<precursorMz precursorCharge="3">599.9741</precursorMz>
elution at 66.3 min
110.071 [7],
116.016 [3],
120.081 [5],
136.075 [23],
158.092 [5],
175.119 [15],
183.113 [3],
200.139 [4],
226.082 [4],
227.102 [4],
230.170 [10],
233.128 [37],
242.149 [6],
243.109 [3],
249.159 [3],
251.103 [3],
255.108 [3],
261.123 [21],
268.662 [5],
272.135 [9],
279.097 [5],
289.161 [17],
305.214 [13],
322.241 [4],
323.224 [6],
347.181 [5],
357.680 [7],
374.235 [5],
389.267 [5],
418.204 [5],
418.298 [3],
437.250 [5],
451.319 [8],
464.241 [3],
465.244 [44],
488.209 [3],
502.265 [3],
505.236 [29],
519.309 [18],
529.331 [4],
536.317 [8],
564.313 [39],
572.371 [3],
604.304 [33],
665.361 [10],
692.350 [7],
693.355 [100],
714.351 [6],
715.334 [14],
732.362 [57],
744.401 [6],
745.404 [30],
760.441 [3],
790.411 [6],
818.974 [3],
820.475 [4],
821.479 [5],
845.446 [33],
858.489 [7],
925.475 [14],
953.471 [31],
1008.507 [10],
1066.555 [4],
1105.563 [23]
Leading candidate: [TMTpro]-C[Carbamidomethyl]VEPYIQVSENR
Conf.: 99%
Chemical formula: C71[13C]7H125N19[15N]2O25S
Precursor mass error: -2.6 ppm
Share of listed intensity explained: 77%
Cleavages seen: 11 of 11
Source protein: EGF-containing fibulin-like extracellular matrix protein 2 (EFEMP2, O95967)
Location: 315-326
Taxon: Homo sapiens
Precursor neutral mass: 1796.900 Da
Order not fixed by the main ion series: none
Peak labels: 136.08 imm Y, 158.09 y1-NH3, 175.12 y1, 227.10 int(EP), 233.13 int(PY-CO), 242.15 int(IQ), 261.12 int(PY), 272.14 y2-NH3, 289.16 y2, 305.21 whole tag, 357.68 y6-H2O(2+), 418.20 y3, 437.25 a1, 465.24 b1, 488.21 y4-NH3, 502.27 int(PYIQ), 505.24 y4, 536.32 a2, 564.31 b2, 604.30 y5, 665.36 a3, 693.36 b3, 714.35 y6-H2O, 715.33 y6-NH3, 732.36 y6, 790.41 b4, 845.45 y7, 925.48 a5, 953.47 b5, 1008.51 y8, 1066.56 b6, 1105.56 y9

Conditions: Sampled organism(s): Homo sapiens. Protein cleavage by trypsin. The spectra come from Orbitrap Exploris 480, and fragmentation was by HCD.